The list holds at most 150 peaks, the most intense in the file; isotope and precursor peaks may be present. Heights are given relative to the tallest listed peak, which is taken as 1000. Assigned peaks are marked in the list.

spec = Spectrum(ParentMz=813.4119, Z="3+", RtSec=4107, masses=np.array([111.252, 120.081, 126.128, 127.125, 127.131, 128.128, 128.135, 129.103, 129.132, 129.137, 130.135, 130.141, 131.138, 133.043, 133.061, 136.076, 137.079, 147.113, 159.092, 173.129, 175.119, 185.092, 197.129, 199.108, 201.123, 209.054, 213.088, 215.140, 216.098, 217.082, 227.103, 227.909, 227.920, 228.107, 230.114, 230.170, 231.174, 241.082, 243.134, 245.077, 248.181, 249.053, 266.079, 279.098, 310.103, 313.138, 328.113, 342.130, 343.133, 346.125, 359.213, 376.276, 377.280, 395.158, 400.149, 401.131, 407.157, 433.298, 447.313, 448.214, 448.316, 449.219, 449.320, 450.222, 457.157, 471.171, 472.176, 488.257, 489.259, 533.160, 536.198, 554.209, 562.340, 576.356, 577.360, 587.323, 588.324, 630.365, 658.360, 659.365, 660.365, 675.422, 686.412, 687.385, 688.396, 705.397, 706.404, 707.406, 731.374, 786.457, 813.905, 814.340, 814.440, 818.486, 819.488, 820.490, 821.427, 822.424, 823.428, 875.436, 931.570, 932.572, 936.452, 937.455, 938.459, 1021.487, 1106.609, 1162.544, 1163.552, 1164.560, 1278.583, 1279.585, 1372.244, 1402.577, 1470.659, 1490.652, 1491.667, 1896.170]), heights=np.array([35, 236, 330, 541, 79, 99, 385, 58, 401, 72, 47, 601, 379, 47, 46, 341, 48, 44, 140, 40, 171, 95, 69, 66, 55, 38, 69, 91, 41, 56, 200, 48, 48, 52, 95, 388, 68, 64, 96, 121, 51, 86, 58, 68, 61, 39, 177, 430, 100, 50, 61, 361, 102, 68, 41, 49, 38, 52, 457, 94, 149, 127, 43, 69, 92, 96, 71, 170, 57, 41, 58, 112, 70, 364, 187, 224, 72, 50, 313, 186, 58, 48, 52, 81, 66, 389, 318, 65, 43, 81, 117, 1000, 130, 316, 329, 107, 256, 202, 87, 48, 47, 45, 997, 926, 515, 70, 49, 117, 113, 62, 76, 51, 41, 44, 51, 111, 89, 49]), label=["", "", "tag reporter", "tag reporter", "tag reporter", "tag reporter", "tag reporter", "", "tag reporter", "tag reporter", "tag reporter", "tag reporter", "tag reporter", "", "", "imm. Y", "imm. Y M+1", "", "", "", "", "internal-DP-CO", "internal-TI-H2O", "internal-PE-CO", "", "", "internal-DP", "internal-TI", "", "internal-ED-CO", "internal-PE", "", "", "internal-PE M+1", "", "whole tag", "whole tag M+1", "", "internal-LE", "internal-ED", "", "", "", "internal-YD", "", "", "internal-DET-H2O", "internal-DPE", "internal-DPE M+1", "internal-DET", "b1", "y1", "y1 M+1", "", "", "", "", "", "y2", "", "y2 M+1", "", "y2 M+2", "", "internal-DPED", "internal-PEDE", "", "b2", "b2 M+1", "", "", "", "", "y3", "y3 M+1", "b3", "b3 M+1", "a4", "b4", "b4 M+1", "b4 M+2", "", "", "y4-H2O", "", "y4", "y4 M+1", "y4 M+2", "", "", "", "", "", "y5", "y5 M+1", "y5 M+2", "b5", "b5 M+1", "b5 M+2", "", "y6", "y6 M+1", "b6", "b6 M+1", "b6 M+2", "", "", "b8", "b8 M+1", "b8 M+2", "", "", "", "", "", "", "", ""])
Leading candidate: (tmt)-EEVAYDPEDETILEEAK(tmt), 99%
PTMs: a TMT 6/10/11-plex tag on the N-terminus and a TMT 6/10/11-plex tag on K17
Theoretical neutral mass: 2437.2154 Da
Error: -0.6 ppm
Share of listed intensity explained: 75%
Bonds covered: 13 of 16
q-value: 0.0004
From protein: Death-inducer obliterator 1 (DIDO1, Q9BTC0)
Position in protein: 1422-1438
Species: Homo sapiens
Neutral mass: 2437.214 Da
Residues the ladder does not order: P7-E8, D9-T11

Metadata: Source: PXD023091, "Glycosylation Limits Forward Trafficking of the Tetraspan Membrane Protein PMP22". The biological material was derived from Homo sapiens. Conditions of this sample: strain: HEK293; material: cell lysate; treatment: anti-myc co-immunoprecipitation (PMP22 bait); extract: anti-myc immunoprecipitate; method: TMT 6-plex, MudPIT LC-MS/MS. The digesting enzyme was trypsin. Fragmentation: HCD.